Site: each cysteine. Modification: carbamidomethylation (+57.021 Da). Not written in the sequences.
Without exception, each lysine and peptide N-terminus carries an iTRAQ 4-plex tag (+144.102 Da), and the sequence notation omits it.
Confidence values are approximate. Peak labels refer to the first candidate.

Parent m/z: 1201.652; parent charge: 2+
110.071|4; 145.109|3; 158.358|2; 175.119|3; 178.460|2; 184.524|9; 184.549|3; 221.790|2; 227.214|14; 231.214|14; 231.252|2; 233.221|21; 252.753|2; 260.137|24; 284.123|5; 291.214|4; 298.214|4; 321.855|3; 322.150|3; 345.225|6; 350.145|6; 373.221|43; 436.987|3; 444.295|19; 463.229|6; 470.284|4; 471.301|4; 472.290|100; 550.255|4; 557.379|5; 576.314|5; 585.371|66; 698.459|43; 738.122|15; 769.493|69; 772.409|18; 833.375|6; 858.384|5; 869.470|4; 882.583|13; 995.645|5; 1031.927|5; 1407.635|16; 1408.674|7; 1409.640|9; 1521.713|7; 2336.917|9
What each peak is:
y8: 858.38
y13: 1407.64
b1: 260.14
b2: 373.22
b3: 472.29
b4: 585.37
b5: 698.46
b6: 769.49
b7: 882.58
a2: 345.23
a3: 444.30
a4: 557.38
internal PAD: 284.12
internal ILA: 298.21
internal PDH: 350.15
internal LPDH: 463.23
H immonium: 110.07
whole tag: 145.11
Best hit: DLVILAILPDHISPADLEENA
ID confidence: 0.90
Close rivals: none in contention
Mods: only the fixed ones
Chemical formula: C105[13C]3H176N25[15N]O35
Theoretical neutral mass: 2401.2862 Da
Share of listed intensity explained: 70%
Order taken from the database: P9-S13, P14-A21

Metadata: The sample derives from Neisseria gonorrhoeae. Experimental condition: material: cells; medium: GC agar; time: 20 h growth; extract: whole-cell lysate, tryptic peptides; itraq channels: reference strain ATCC 49226 (114) and three cephalosporin-resistant clinical isolates (115, 116, 117). Cleaved with trypsin. Recorded on Q Exactive.